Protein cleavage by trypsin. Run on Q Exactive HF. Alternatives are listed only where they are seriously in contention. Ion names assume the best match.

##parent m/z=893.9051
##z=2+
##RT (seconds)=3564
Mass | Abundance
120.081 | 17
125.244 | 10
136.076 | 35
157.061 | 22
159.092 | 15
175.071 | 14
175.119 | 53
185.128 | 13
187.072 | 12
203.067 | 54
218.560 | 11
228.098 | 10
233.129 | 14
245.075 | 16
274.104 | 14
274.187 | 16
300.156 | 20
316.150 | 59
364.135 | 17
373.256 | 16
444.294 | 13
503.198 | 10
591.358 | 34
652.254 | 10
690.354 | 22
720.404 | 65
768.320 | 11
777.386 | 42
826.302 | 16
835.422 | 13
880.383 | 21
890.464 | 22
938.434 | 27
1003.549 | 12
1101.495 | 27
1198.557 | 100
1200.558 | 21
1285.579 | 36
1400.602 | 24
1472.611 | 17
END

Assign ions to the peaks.
immonium F 120.08
immonium Y 136.08
a2 175.07
y1 175.12
internal IA 185.13
internal AD 187.07
b2 203.07
internal DE 245.08
internal ADS 274.10
y2 274.19
internal DIA 300.16
b3 316.15
internal PYC 364.14
y3 373.26
y4 444.29
y5 591.36
y6 720.40
y7 835.42
y8 938.43
y9 1101.50
y10 1198.56
y11 1285.58
y12 1400.60

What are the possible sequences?
SDIADSPYCDEFAVVR
Assignment confidence: 0.99
Not ruled out: none